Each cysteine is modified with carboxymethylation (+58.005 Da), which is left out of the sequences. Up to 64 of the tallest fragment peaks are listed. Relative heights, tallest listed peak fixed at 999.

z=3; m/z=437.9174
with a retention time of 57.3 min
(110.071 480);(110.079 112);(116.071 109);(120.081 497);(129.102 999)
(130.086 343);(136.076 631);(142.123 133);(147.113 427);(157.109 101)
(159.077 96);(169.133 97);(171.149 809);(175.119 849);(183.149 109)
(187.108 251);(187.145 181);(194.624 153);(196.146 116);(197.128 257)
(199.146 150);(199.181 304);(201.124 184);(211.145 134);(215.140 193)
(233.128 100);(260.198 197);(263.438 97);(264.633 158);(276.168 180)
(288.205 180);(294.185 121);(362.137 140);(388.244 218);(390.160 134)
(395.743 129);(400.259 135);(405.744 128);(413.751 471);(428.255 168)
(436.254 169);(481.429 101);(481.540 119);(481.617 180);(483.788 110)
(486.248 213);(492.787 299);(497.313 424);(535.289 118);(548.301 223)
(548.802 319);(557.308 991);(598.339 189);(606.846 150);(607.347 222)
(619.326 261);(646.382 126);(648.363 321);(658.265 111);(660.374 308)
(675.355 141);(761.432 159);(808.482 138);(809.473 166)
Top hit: VVEGTPLIDGRR, confident
Calculated monoisotopic mass: 1310.7306 Da
Share of listed intensity explained: 36%
Source protein: Delta(14)-sterol reductase LBR (LBR, Q14739)
Organism: Homo sapiens
Order not shown by the fragments: G4-T5, P6-I8, G10-R11
Ion assignments:
y10 2+: 557.31
y1: 175.12
a2: 171.15
y7 2+: 413.75
y10-NH3 2+: 548.80
y9 2+: 492.79
y10-H2O 2+: 548.30
y11 2+ 13C: 607.35
y3: 388.24
b5: 486.25
y5-H2O: 598.34
b8: 809.47
y3 2+: 194.62
y11 2+: 606.85
b2: 199.15
y7-H2O: 808.48
y9-H2O 2+: 483.79
y1-H2O: 157.11

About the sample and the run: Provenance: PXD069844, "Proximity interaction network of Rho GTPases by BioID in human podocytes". The biological material was derived from Homo sapiens. The sample: material: immortalized podocytes, streptavidin pulldown; treatment: BioID bait Rac1; genotype: wild type. Digestion protease: trypsin. For these measurements the instrument was Orbitrap Fusion.